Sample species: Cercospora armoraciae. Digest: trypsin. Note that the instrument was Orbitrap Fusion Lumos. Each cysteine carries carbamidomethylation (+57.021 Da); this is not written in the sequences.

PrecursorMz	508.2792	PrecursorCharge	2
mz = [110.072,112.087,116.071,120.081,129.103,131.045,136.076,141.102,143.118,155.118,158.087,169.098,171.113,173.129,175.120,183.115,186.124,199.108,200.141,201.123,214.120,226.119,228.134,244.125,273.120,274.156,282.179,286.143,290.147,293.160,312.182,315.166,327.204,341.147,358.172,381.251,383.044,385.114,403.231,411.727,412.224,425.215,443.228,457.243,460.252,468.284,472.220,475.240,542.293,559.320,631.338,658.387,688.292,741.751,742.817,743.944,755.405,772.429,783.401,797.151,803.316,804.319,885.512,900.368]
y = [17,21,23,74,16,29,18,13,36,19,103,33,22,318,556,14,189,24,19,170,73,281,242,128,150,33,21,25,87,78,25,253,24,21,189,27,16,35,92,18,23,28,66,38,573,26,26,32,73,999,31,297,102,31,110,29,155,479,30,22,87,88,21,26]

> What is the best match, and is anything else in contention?
* (carb)-SINVVGIDR (prob. 0.90)

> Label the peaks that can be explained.
559.320 y5
460.252 y4
175.120 y1
772.429 y7
658.387 y6
226.119 b2-H2O
228.134 internal-IN
186.124 internal-NV-CO
358.172 b3
755.405 y7-NH3
273.120 y2-NH3
244.125 b2
403.231 y3
290.147 y2
214.120 internal-NV
542.293 y5-NH3
443.228 y4-NH3
457.243 b4
143.118 internal-GI-CO
131.045 b1
327.204 internal-INV
171.113 internal-GI
341.147 b3-NH3
885.512 y8
112.087 R-NH3 immonium
200.141 internal-IN-CO

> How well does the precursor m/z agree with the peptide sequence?
The computed m/z is 508.2802; the error is therefore -1.9 ppm.

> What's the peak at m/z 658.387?
You are looking at y6 at m/z 658.387, which corresponds to the last 6 residues (VVGIDR), charge 1+.

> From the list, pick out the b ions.
b1, b2, b3 and b4.

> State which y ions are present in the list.
y1, y2, y3, y4, y5, y6, y7 and y8.